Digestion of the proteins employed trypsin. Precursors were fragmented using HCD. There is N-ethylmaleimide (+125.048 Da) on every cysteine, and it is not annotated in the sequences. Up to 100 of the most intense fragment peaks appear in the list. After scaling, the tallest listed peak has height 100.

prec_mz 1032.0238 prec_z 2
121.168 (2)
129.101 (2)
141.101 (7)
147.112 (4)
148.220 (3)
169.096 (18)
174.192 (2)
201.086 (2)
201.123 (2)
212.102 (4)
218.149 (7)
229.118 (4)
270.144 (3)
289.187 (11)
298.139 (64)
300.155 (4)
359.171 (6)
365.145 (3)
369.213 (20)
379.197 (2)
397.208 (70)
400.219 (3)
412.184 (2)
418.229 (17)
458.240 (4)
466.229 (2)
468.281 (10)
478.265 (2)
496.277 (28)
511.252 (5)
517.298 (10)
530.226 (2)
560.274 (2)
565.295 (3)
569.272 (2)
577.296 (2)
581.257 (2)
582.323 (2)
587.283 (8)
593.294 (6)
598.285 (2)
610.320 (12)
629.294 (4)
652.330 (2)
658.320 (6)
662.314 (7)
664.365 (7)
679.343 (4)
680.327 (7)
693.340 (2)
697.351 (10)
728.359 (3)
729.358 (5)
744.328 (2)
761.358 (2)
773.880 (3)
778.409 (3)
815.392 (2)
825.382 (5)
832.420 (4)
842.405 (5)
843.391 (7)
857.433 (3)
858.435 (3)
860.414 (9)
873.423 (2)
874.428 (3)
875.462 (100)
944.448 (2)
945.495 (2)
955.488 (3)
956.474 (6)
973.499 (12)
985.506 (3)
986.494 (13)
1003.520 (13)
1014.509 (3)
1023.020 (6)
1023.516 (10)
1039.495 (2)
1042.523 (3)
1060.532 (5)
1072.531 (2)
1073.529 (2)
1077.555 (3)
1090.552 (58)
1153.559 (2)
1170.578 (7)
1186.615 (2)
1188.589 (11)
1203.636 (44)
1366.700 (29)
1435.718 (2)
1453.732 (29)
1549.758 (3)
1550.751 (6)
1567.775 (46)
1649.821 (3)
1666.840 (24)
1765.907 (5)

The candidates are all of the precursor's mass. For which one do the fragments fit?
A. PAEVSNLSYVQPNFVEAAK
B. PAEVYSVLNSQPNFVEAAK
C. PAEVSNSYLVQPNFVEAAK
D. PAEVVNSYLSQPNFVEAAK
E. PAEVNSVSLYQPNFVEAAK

Candidate D, PAEVVNSYLSQPNFVEAAK.

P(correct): 0.99
Marked peaks:
147.112 y1
218.149 y2
289.187 y3
418.229 y4
517.298 y5
664.365 y6
778.409 y7
875.462 y8
1003.520 y9
1090.552 y10
1203.636 y11
1366.700 y12
1453.732 y13
1567.775 y14
1666.840 y15
1765.907 y16
169.096 b2
298.139 b3
397.208 b4
496.277 b5
610.320 b6
697.351 b7
860.414 b8
973.499 b9
1060.532 b10
1188.589 b11
129.101 y1-H2O
201.123 y2-NH3
400.219 y4-H2O
858.435 y8-NH3
985.506 y9-H2O
986.494 y9-NH3
1073.529 y10-NH3
1186.615 y11-NH3
1435.718 y13-H2O
1549.758 y14-H2O
1550.751 y14-NH3
1649.821 y15-NH3
379.197 b4-H2O
478.265 b5-H2O
593.294 b6-NH3
679.343 b7-H2O
680.327 b7-NH3
842.405 b8-H2O
843.391 b8-NH3
955.488 b9-H2O
956.474 b9-NH3
1042.523 b10-H2O
1170.578 b11-H2O
141.101 a2
270.144 a3
369.213 a4
468.281 a5
582.323 a6
832.420 a8
1023.020 p-H2O++
1023.516 p-NH3++
201.086 internal-AE
212.102 internal-PN
229.118 internal-EV
300.155 internal-AEV
359.171 internal-PNF
365.145 internal-NSY
458.240 internal-PNFV
587.283 internal-PNFVE
658.320 internal-PNFVEA